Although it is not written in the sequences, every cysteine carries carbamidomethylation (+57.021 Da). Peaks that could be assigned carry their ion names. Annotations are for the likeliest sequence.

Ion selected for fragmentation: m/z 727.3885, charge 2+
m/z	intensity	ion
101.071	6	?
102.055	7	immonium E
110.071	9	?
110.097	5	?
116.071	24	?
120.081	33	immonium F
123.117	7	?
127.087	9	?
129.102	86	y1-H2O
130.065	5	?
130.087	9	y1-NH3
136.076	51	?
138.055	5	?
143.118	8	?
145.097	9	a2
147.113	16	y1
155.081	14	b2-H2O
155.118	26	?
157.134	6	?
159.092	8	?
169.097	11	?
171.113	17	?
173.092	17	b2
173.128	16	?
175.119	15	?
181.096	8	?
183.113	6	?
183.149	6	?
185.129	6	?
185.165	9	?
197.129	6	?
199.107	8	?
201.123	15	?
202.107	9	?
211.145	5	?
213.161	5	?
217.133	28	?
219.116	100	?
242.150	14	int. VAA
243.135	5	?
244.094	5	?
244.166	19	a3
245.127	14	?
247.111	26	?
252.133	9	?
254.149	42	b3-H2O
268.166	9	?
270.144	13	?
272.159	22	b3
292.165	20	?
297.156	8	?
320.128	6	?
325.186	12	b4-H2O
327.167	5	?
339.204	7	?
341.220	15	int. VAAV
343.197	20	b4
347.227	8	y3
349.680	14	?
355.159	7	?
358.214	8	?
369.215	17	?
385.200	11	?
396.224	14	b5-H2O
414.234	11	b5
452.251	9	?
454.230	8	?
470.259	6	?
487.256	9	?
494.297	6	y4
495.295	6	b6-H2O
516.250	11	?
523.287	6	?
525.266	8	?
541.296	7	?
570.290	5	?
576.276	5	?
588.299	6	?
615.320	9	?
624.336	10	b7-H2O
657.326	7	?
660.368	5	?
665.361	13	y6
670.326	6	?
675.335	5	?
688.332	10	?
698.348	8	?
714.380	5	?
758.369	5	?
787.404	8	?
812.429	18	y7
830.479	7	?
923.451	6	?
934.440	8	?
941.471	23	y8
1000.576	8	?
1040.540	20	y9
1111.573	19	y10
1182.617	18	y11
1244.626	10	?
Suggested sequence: ATVAAVEFGNFSLK
Est. probability: 0.99
Molecular formula: C67H104N16O20 | Monoisotopic mass: 1452.7613 Da | Organism: Ectocarpus siliculosus | Measured neutral mass: 1452.762 Da
Probably mixed in: M(ox)VPTAVTAM(ox)PFLETSYYKP (3+), giving y1 = 116.071, b2 = 247.111, b5 = 516.250, y4 = 570.290, b6 = 615.320, y5 = 657.326, y6 = 758.369, b8 = 787.404, b9 = 934.440, y10 = 1244.626

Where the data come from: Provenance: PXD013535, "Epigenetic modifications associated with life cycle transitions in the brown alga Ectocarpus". Species sampled: Ectocarpus siliculosus. Conditions of this sample: strain: Ec32; material: histones from isolated nuclei; extract: acid-extracted histones, SDS-PAGE gel band, protease digest. Digestion was done with trypsin. These are HCD spectra acquired on Q Exactive HF-X.